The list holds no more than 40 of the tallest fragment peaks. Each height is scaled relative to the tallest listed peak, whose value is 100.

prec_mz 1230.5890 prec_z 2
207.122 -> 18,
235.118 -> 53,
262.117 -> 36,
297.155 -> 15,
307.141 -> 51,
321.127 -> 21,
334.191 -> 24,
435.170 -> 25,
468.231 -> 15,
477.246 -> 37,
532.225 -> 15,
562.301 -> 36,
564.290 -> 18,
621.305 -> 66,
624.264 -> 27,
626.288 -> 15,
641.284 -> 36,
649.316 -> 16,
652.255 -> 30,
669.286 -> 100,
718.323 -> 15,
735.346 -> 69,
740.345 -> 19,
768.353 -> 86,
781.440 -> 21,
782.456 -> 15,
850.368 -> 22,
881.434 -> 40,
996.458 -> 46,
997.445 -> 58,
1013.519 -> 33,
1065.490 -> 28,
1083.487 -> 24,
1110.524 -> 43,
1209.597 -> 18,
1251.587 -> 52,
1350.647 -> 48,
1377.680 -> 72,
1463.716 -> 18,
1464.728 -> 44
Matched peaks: 235.118 (internal PH), 262.117 (internal FN), 307.141 (y2), 321.127 (b2), 435.170 (b3), 477.246 (y4), 532.225 (b4), 562.301 (internal PHVLD), 564.290 (y5), 621.305 (y6), 626.288 (b11^2+), 641.284 (a5), 652.255 (b5-NH3), 669.286 (b5), 718.323 (y7-NH3), 735.346 (y7), 768.353 (b6), 850.368 (y8), 881.434 (b7), 996.458 (b8), 997.445 (y9), 1013.519 (y19^2+), 1065.490 (b9-H2O), 1083.487 (b9), 1110.524 (y10), 1209.597 (y11), 1251.587 (b11), 1350.647 (b12), 1377.680 (y13), 1463.716 (b13), 1464.728 (y14)
Proposed peptide: [+42.0106]-MFNPHVLDSPAVIFDNGSGLC[+57.0215]K
Reliability: very high
Formula: C109H166N28O33S2; Calculated mass: 2459.1614 Da; Error: +0.9 ppm; Share of listed intensity explained: 88%; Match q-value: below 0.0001; Taxon: Sus scrofa; Residues the ladder does not order: M1-F2, P10-A11, G19-L20, C21-K22

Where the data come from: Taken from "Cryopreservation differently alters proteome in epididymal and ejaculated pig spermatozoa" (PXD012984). The sample material stems from Sus scrofa domesticus. Digestion of the proteins employed trypsin. MS/MS acquired on TripleTOF 5600.